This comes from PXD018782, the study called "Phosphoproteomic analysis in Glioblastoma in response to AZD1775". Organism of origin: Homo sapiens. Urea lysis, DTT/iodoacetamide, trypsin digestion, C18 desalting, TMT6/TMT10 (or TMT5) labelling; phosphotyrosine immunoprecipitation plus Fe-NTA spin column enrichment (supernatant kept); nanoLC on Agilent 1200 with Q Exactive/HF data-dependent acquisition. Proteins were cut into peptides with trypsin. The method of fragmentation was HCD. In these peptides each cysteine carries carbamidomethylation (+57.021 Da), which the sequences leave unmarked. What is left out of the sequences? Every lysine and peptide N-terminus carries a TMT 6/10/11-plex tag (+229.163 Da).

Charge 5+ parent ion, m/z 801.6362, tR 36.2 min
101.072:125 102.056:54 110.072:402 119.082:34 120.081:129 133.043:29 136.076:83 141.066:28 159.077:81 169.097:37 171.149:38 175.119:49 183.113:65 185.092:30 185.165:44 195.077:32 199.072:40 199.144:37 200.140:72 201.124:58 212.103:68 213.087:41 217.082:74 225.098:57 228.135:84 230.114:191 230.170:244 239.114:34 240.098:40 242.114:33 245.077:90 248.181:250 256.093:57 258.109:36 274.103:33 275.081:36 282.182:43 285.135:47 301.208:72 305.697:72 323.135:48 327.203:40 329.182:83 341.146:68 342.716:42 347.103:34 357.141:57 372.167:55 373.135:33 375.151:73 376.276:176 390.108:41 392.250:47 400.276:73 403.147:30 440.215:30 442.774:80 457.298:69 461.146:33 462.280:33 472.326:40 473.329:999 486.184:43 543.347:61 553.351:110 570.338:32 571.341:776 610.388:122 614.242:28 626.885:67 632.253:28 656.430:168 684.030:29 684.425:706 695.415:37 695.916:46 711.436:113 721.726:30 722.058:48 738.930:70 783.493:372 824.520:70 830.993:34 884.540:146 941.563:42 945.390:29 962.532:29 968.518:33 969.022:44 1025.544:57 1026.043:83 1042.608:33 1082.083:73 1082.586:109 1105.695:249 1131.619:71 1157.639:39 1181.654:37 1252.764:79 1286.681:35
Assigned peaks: 473.329: y2; 571.341: b4; 684.425: b5; 110.072: imm(H); 783.493: b6; 1105.695: y8; 230.170: cleaved tag; 230.114: internal QT; 376.276: y1; 656.430: a5; 884.540: b7; 120.081: imm(F); 101.072: imm(Q); 610.388: y3; 711.436: y4; 553.351: y8++; 1082.586: y17++ isotope; 245.077: internal DE; 228.135: internal NI; 329.182: internal TQV; 1026.043: y16++ isotope; 159.077: internal TG; 1252.764: y9; 217.082: internal TD; 1082.083: y17++; 375.151: internal TGTD; 400.276: b2; 200.140: internal NI-CO; 305.697: y3++; 301.208: b1; 1131.619: y18++; 738.930: y11++; 824.520: y5; 457.298: b3; 212.103: internal QT-H2O; 626.885: y9++; 183.113: internal VT-H2O; 543.347: a4; 201.124: internal VT; 225.098: internal SH; 1025.544: y16++; 256.093: internal GTD-H2O; 372.167: internal SHF; 102.056: imm(E); 722.058: y17+++ isotope; 285.135: internal HF; 695.916: y10++ isotope; 969.022: y15++ isotope; 282.182: internal PAL; 941.563: b8; 390.108: internal NCD; 240.098: internal EQ-H2O; 199.072: internal TD-H2O; 327.203: internal NIV; 1157.639: b10; 171.149: internal VV-CO; 169.097: internal PA; 199.144: internal VV; 695.415: y10++; 258.109: internal EQ; 275.081: internal NC; 1286.681: b11; 830.993: y13++; 347.103: internal CDA; 239.114: internal TH; 274.103: internal GTD; 1042.608: b9; 373.135: internal DEQ; 968.518: y15++; 461.146: internal NCDA; 721.726: y17+++; 403.147: internal GTDE; 684.030: y16+++; 133.043: imm(C(cam)); 141.066: internal TG-H2O
Leading candidate: AVGNIVTGTDEQTQVVLNCDALSHFPALLTHPK (almost certain, 99%)
Theoretical neutral mass: 4003.1243 Da; Cleavages seen: 25 of 32; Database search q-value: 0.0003; Protein: Importin subunit alpha-3 (KPNA4, O00629); Precursor neutral mass: 4003.145 Da